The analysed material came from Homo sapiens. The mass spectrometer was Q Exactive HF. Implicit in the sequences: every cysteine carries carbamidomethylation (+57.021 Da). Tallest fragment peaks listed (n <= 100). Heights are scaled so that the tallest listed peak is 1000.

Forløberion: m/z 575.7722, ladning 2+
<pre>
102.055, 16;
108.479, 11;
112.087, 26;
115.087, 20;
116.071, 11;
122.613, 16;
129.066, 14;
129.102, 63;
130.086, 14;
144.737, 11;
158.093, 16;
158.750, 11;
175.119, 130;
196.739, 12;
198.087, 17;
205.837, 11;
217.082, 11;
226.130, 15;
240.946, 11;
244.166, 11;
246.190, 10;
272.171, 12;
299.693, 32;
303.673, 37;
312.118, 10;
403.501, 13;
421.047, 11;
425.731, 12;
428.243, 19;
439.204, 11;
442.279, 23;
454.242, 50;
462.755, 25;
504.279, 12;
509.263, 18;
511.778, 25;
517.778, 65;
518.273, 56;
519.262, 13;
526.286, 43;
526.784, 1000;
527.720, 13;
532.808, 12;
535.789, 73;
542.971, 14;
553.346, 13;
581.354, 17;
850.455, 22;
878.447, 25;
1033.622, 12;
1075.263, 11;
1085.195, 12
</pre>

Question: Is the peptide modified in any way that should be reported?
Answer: Yes (phosphorylation on S3).

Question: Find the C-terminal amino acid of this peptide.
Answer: The residue is arginine (R).

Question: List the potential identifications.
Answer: {"AGS(+79.97)QERGPLR": 0.99}

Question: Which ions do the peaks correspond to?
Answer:
m/z 102.055: immonium E
m/z 112.087: immonium R-NH3
m/z 129.066: b2
m/z 158.093: y1-NH3
m/z 175.119: y1
m/z 198.087: b3-H3PO4
m/z 299.693: y5 2+
m/z 428.243: y7 2+
m/z 442.279: y4
m/z 462.755: y8-H3PO4 2+
m/z 526.784: p-H3PO4 2+
m/z 581.354: y5-NH3
m/z 878.447: b9-H3PO4

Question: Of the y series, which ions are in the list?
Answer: y1, y4, y5 and y7.